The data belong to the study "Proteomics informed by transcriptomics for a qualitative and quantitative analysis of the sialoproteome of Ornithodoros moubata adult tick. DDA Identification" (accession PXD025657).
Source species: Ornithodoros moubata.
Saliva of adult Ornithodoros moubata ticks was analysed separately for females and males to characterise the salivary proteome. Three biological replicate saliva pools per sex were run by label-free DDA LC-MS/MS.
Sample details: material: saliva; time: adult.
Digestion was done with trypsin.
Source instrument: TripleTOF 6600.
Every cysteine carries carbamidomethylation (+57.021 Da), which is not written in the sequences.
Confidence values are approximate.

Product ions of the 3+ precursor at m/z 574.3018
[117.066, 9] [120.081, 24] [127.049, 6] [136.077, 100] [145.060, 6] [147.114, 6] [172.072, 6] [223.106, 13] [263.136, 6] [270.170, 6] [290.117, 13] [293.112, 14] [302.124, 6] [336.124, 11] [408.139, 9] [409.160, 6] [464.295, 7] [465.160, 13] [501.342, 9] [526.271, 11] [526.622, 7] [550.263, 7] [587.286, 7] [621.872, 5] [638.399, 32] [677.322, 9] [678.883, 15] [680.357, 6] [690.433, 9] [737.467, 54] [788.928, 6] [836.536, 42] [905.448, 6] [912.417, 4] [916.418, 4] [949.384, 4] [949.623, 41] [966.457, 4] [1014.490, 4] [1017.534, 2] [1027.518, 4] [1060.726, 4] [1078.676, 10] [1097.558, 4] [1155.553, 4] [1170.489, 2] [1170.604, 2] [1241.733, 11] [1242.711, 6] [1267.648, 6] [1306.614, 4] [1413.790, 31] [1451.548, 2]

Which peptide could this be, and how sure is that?
GSYGDYELVVHLAGLK
Assignment confidence: 99%

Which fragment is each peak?
117.066 (a2), 127.049 (b2-H2O), 136.077 (imm Y), 145.060 (b2), 147.114 (y1), 290.117 (b3-H2O), 293.112 (int(YE)), 408.139 (int(DYE)), 465.160 (int(GDYE)), 501.342 (y5), 638.399 (y6), 678.883 (y12++), 737.467 (y7), 788.928 (y14++), 836.536 (y8), 949.623 (y9), 1078.676 (y10), 1241.733 (y11), 1413.790 (y13)

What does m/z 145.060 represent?
The ion at m/z 145.060 is b2, corresponding to the first 2 residues (GS), charge 1+.

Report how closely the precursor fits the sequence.
Against the calculated m/z of 574.3017, the error is +0.2 ppm.

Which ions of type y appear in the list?
y1, y5, y6, y7, y8, y9, y10, y11, y12, y13 and y14.